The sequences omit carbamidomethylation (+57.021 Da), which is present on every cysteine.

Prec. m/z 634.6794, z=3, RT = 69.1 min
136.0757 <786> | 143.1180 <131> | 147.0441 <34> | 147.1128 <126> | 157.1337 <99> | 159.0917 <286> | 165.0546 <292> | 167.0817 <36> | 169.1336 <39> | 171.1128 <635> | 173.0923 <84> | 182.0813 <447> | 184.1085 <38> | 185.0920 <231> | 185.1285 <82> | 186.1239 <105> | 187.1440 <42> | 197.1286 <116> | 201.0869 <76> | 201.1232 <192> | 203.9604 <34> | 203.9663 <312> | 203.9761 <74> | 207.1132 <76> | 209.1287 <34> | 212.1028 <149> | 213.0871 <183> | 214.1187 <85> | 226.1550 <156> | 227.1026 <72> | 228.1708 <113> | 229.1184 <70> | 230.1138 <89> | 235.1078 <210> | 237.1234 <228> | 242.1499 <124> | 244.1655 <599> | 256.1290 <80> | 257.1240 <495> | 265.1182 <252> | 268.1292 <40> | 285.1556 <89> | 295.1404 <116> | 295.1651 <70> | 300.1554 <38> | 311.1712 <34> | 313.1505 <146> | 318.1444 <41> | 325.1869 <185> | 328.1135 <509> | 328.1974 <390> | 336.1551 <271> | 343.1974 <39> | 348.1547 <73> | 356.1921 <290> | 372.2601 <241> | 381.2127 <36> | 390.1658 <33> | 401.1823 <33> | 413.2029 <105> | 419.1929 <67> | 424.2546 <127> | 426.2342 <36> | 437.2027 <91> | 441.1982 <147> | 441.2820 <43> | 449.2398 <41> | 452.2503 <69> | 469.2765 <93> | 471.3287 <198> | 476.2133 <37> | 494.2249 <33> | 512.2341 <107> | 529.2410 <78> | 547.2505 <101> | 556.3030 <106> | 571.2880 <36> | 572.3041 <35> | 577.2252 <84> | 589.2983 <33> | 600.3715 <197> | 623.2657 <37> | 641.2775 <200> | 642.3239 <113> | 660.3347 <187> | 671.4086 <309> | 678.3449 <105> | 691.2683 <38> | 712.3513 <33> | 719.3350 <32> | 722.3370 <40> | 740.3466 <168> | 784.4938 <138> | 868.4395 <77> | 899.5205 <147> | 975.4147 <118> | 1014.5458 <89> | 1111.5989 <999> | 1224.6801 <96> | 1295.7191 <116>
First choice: IGATTYALPDDLAEVKPK, probability 0.99
Modifications: none; Monoisotopic mass: 1901.0146 Da; Error: +0.9 ppm; Bond coverage: 15 of 17; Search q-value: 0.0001; Neutral mass: 1901.016 Da; Order taken from the database: I1-G2, T5-Y6
Assignments:
136.0757  immonium Y
143.1180  a2
147.1128  y1
171.1128  b2
212.1028  GAT-H2O internal
226.1550  y2-H2O
230.1138  GAT internal
242.1499  b3
244.1655  y2
300.1554  DLA internal
318.1444  TYA-H2O internal
325.1869  b4-H2O
328.1135  PDD internal
336.1551  TYA internal
343.1974  b4
372.2601  y3
426.2342  b5-H2O
437.2027  ATTY internal
441.1982  LPDD internal
449.2398  TYAL internal
471.3287  y4
512.2341  PDDLA internal
556.3030  y10++
589.2983  b6-H2O
600.3715  y5
641.2775  PDDLAE internal
660.3347  b7-H2O
671.4086  y6
678.3449  b7
784.4938  y7
899.5205  y8
1014.5458  y9
1111.5989  y10
1224.6801  y11
1295.7191  y12

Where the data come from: Proteins were cut into peptides with trypsin. The instrument was Q Exactive.